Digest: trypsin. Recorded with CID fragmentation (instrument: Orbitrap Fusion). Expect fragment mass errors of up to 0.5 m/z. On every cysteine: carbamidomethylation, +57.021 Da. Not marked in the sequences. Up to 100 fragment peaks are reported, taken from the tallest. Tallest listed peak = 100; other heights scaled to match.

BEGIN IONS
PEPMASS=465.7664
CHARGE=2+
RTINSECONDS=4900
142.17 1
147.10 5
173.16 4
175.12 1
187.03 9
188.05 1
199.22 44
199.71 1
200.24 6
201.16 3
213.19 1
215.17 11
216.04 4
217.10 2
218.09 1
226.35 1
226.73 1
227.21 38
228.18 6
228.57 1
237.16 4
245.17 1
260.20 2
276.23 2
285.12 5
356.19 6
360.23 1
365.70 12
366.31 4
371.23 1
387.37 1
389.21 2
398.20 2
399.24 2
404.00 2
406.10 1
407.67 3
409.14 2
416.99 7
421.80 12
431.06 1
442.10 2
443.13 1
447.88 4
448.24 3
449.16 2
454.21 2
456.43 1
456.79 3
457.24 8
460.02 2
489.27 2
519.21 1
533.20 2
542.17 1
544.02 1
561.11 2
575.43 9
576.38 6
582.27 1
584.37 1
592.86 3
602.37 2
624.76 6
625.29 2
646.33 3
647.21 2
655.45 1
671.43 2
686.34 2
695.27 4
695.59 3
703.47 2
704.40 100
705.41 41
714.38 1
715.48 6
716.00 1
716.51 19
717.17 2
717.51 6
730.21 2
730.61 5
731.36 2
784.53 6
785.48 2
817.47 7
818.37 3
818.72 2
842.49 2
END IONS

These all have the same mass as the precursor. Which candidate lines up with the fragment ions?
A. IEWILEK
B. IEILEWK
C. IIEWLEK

Candidate C, IIEWLEK.

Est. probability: 99%
Annotation: 147.10 (y1+); 276.23 (y2+); 575.43 (y4+); 704.40 (y5+); 817.47 (y6+); 227.21 (b2+); 356.19 (b3+); 784.53 (b6+); 686.34 (y5-H2O+); 199.22 (a2+); 456.79 (parent-H2O++); 705.41 (y5+ isotope); 785.48 (b6+ isotope); 818.37 (y6+ isotope)